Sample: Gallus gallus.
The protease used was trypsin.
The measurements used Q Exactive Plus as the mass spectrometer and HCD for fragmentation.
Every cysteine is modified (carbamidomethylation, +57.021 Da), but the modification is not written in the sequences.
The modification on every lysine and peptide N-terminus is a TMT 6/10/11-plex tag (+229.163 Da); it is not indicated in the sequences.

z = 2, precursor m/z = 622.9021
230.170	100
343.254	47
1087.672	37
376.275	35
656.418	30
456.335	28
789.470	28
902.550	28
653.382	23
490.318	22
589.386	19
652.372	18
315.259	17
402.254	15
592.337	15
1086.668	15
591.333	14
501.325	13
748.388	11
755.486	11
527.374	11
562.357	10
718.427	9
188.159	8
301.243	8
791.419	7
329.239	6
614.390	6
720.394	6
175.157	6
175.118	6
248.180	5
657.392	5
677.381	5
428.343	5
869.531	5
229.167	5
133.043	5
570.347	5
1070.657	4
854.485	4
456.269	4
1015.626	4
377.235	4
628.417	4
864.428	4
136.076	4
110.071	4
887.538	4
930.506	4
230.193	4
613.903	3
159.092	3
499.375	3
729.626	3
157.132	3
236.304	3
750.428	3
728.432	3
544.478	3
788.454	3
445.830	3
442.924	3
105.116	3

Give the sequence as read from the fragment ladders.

The precursor sits at m/z 622.9021 with charge 2+, so the neutral mass is 1243.790 Da.

y ladder from the C-terminus, baseline water + proton = 19.018:
y1 376.275: +357.257 = K(+229.16)
y2 490.318: +114.043 = N
y3 589.386: +99.068 = V
y4 718.427: +129.041 = E
y5 789.470: +71.043 = A
y6 902.550: +113.080 = L/I
Last y ion to MH+: 342.25 = L/I with the terminal +229.16

Beginning at a proton (1.007), read the b ions from the N-terminus:
b1 343.254: +342.247 = L/I with the terminal +229.16
b2 456.335: +113.081 = L/I
b3 527.374: +71.039 = A
b4 656.418: +129.044 = E
b5 755.486: +99.068 = V
b6 869.531: +114.045 = N
From: last b ion; to: whole peptide (MH+ - H2O); difference: 357.26 = K(+229.16)

Peptide matched to the spectrum: LIAEVNK, computed mass 1243.791 Da. These steps cannot tell L from I.

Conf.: secure
What each peak is:
- 230.170: tag ion
- 315.259: a1
- 343.254: b1
- 376.275: y1
- 428.343: a2
- 456.335: b2
- 490.318: y2
- 499.375: a3
- 527.374: b3
- 589.386: y3
- 614.390: precursor-NH3++
- 656.418: b4
- 718.427: y4
- 755.486: b5
- 789.470: y5
- 869.531: b6
- 902.550: y6